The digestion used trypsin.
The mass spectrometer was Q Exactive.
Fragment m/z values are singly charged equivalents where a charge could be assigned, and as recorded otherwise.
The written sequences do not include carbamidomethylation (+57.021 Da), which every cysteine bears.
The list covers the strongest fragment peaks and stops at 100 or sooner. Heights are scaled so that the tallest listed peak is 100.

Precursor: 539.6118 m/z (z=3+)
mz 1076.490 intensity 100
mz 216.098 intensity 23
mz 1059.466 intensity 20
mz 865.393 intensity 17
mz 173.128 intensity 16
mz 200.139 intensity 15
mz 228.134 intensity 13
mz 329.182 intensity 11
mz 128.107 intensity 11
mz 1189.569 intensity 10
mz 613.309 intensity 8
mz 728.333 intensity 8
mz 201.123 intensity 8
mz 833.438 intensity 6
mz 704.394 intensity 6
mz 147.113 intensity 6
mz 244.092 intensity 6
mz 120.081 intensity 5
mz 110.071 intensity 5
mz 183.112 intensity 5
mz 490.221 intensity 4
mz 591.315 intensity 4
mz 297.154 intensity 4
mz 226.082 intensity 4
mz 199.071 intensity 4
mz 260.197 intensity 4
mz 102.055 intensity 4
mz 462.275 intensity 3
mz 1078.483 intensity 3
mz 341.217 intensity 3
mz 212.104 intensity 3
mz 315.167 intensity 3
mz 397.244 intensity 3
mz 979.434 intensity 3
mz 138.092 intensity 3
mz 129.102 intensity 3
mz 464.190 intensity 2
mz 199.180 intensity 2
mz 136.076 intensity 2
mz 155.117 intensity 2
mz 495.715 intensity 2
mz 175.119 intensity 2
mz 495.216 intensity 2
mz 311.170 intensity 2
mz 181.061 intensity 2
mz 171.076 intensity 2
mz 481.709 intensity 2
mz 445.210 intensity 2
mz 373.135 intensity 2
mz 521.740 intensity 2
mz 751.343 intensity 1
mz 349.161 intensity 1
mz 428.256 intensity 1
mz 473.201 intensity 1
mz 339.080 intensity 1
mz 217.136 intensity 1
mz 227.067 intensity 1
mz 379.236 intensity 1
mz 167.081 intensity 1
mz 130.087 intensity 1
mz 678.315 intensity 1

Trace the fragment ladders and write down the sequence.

The 3+ precursor at m/z 539.6118 corresponds to a neutral mass of 1615.814 Da.

Stepping through the y ions from the C-terminus, beginning from water plus a proton (19.018):
y1 175.119: +156.101 = R
y 613.309: +438.190 = an unresolved gap
y 728.333: +115.024 = D
y 865.393: +137.060 = H
y 979.434: +114.041 = N
y 1076.490: +97.056 = P
y 1189.569: +113.079 = L/I
The last y ion falls 427.25 short of MH+, which corresponds to an unresolved gap

With a proton (1.007) as the starting point, the b ladder from the N-terminus reads:
b2 201.123: +200.116 = perhaps L/I + S, or T + V (order unknown)
b3 315.167: +114.044 = N
b4 428.256: +113.089 = L/I

From these steps alone: [200.116 Da]NLLPNHD[438.190 Da]R. L is written for L/I.

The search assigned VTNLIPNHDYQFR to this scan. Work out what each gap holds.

200.116 = VT (calculated 200.116)
438.190 = YQF (calculated 438.190)
Peptide mass: 1615.811 Da (calculated).

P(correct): 0.99
Matched peaks: immonium H at 110.071; immonium F at 120.081; immonium Y at 136.076; a2 at 173.128; y1 at 175.119; b2-H2O at 183.112; internal NL-CO at 200.139; b2 at 201.123; internal PN at 212.104; internal TN at 216.098; internal NL at 228.134; b3-H2O at 297.154; internal TNL-H2O at 311.170; b3 at 315.167; internal TNL at 329.182; internal NLI at 341.217; internal PNH at 349.161; b4 at 428.256; internal PNHD at 464.190; y7-NH3^2 at 481.709; y7^2 at 490.221; y4 at 613.309; y5 at 728.333; y6 at 865.393; y7 at 979.434; y8-NH3 at 1059.466; y8 at 1076.490; y9 at 1189.569